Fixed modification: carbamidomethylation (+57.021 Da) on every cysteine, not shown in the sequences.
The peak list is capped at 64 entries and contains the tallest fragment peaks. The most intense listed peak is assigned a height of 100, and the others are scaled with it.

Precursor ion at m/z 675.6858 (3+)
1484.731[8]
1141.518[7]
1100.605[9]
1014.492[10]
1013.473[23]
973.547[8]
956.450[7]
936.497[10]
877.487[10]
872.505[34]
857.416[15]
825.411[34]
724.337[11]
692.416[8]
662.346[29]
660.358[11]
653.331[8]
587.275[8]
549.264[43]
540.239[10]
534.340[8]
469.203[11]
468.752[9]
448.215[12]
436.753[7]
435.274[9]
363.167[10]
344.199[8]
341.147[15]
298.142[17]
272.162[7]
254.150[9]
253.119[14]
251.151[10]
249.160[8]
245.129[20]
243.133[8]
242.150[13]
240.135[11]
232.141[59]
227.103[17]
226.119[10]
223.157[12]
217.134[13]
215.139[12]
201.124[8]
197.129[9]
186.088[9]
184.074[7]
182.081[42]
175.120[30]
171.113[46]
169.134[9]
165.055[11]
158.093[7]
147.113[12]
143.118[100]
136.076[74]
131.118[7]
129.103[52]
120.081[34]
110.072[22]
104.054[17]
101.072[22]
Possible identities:
1. AVLEKPFVQGMYLTTDGR: 0.99
Modifications: none
Molecular formula: C91H145N23O27S
Precursor error: -2.2 ppm
Share of listed intensity explained: 55%
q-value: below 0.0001
Protein match: Uncharacterized protein (NCU07409, Q7S0U6)
Protein positions: 136-153
Taxon: Neurospora crassa
Residues whose order the peaks leave open: A1-V2, L3-K5, P6-Q9, T15-D16
What each peak is: 143.12 a(2); 136.08 imm Y; 232.14 y(2); 171.11 b(2); 549.26 y(5); 120.08 imm F; 825.41 y(7); 175.12 y(1); 662.35 y(6); 1013.47 y(9); 101.07 imm Q; 245.13 internal PF; 104.05 imm M; 217.13 internal PF-CO; 215.14 internal LT; 448.22 y(4); 197.13 internal LT-H2O; 186.09 internal QG; 1484.73 y(13); 243.13 internal LE; 344.20 internal PFV; 956.45 y(8); 158.09 y(1)-NH3

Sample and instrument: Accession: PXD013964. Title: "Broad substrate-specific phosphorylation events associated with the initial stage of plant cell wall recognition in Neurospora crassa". The sample is from Neurospora crassa. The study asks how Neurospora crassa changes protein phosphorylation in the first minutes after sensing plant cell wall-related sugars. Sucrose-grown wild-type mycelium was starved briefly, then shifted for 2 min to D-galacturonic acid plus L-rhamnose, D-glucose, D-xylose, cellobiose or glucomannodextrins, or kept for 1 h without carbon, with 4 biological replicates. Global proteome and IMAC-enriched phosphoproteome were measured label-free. Recorded for this sample: strain: FGSC 2489; genotype: wild type; medium: Vogel's salts, pre-grown on 2% sucrose; treatment: D-xylose; dose: 2 mM; time: 2 minute. Protease for the digest: trypsin. Spectra from Q Exactive.